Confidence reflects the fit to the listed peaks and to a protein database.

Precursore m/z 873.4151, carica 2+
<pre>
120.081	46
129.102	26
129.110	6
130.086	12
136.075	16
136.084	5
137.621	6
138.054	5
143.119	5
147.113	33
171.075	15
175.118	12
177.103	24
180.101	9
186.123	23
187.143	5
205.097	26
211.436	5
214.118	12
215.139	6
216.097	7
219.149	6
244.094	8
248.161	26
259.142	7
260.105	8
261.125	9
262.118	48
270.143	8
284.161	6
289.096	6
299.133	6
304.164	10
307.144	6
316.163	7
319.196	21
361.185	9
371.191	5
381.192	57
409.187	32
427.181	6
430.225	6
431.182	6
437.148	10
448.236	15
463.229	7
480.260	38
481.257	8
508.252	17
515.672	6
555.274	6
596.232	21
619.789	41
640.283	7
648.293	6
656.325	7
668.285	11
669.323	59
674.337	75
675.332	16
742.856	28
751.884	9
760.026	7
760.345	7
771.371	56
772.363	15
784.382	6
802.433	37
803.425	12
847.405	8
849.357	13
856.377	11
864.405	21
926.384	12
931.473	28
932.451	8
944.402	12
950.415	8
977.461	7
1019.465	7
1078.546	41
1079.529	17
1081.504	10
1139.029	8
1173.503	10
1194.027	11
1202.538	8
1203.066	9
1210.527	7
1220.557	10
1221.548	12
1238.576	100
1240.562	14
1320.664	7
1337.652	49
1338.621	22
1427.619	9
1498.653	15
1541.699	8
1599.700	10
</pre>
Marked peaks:
147.113,y1 +K
248.161,y2 +T
319.196,y3 +A
448.236,y4 +E
674.337,y6 +PE
802.433,y7 +K
931.473,y8 +E
1078.546,y9 +F
1238.576,y10 +C(cam)
619.789,y10++
1337.652,y11 +V
669.323,y11++
742.856,y12++ +F
771.371,y13++ +G
205.097,b2 +GF
262.118,b3 +G
409.187,b4 +F
508.252,b5 +V
668.285,b6 +C(cam)
944.402,b8 +FE
1427.619,b12
1498.653,b13 +A
1599.700,b14 +T
129.102,y1-H2O
130.086,y1-NH3
430.225,y4-H2O
656.325,y6-H2O
1220.557,y10-H2O
1221.548,y10-NH3
926.384,b8-H2O
177.103,a2
381.192,a4
480.260,a5
864.405,precursor-H2O++
260.105,int VC(cam)
304.164,int GFV
427.181,int PEEA
437.148,int C(cam)FE
120.081,imm F
Interpretation: GFGFVC(cam)FEKPEEATK (0.99)
Molecular formula: C80H116N18O24S
Precursor mass error: +1.5 ppm
Explained intensity: 67%
Bond coverage: 12 of 14
Neutral mass: 1744.816 Da

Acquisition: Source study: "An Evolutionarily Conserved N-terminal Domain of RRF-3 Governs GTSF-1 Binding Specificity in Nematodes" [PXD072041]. Organisms in this study: Caenorhabditis briggsae and Pristionchus pacificus. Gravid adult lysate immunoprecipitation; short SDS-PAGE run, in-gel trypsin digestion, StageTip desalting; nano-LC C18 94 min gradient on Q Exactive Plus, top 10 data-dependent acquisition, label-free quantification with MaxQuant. Recorded for this sample: material: whole animals (gravid adults); genotype: wild type; treatment: IgG control (rabbit IgG); time: adult; extract: immunoprecipitation. Digested with trypsin. Acquisition: HCD on Q Exactive Plus.